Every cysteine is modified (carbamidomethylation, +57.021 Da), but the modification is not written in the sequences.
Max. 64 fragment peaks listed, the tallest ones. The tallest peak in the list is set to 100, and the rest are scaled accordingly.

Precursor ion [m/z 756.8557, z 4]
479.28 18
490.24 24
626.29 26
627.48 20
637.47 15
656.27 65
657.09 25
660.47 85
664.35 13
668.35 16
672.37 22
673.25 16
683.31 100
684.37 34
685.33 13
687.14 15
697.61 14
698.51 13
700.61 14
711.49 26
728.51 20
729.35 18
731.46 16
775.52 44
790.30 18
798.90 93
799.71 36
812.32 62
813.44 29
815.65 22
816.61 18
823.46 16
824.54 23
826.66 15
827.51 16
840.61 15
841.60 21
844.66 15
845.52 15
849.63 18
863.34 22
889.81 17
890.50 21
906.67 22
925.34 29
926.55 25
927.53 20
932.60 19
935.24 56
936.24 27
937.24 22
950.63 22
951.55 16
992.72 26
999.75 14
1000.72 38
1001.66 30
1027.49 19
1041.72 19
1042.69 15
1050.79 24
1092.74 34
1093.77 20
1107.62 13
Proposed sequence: LDLNGNTLGEEGCEQLQEVLEGFNM(ox)AK - secure, 99%
Chemical formula: C126H202N34O48S2
Observed mass: 3023.394 Da
Order not fixed by the main ion series: L1-L8, G9-E10, E14-E18, N24-K27
Matched peaks: y4 = 479.28, y5 = 626.29, y6 = 683.31, y6+i = 684.37, y7 = 812.32, y7+i = 813.44, b8-18 = 823.46, y14^2 = 826.66, y15^2 = 906.67, y8 = 925.34, y16^2 = 935.24, y17^2 = 999.75, b18^2 = 1000.72, b10 = 1027.49, b19^2 = 1050.79, y19^2 = 1092.74

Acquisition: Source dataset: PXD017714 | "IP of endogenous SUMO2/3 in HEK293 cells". The sample comes from Homo sapiens. The study identifies endogenously SUMO2/3-modified proteins in HEK293 cells with tetracycline-induced BirA*-glucocorticoid receptor expression. Cells were treated with dexamethasone or ethanol vehicle, combined with heat shock (43 °C) or normal temperature (37 °C), in two biological replicates, and a normal IgG immunoprecipitation served as control. Conditions of this sample: strain: HEK293 Flp-In T-REx; material: cells; genotype: tetracycline-inducible BirA*-glucocorticoid receptor (wild type GR); treatment: vehicle (ethanol); time: 2 h; temperature: 37 °C (no heat shock); extract: SUMO2/3 immunoprecipitation. Protease used: trypsin. Instrument: LTQ Orbitrap Elite (fragmentation by CID). Fragment tolerance: 0.5 m/z.